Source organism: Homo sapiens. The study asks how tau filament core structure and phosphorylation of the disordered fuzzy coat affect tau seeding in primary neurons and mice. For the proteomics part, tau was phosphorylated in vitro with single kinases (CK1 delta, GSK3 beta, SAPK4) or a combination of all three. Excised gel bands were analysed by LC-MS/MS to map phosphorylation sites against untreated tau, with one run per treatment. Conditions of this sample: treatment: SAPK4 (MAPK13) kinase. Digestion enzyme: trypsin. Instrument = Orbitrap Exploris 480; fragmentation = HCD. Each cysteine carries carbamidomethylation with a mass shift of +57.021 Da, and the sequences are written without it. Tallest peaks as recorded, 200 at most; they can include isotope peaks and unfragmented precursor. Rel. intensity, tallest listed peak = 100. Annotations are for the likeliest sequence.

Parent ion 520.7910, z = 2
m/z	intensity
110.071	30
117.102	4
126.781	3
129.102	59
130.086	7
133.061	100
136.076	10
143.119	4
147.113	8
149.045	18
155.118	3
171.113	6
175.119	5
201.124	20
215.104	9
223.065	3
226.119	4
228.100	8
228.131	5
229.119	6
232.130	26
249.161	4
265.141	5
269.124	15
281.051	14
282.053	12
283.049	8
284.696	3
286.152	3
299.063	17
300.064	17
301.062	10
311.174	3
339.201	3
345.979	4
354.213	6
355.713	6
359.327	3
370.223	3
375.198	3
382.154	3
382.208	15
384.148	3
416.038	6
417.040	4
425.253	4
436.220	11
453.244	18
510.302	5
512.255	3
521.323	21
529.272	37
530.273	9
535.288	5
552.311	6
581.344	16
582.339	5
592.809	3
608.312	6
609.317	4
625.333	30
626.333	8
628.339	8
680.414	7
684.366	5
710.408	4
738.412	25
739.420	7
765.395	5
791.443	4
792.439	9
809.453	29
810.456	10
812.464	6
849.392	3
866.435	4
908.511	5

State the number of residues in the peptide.
Peptide length = 10 residues.

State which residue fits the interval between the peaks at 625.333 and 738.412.
The gap equals 113.079 and corresponds to leucine or isoleucine (L/I), which has a residue mass of 113.084.

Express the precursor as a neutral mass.
(m/z − 1.00728) × 2 = 1039.567 Da.

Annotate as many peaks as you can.
133.061 y1 +N, 232.130 y2 +V, 684.366 y7, 812.464 y8 +K, 229.119 b2 +DL, 625.333 b6, 738.412 b7 +L, 809.453 b8 +A, 908.511 b9 +V, 215.104 y2-NH3, 339.201 b3-H2O, 608.312 b6-NH3, 791.443 b8-H2O, 201.124 a2, 269.124 int(PGN), 382.208 int(PGNL), 453.244 int(PGNLA), 552.311 int(PGNLAV), 609.317 b6-NH3 iso1, 626.333 b6 iso1, 739.420 b7 iso1, 810.456 b8 iso1

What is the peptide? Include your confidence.
- DLKPGNLAVN, 99%

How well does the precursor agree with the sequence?
m/z calculated: 520.7904. Resulting error: +1.2 ppm.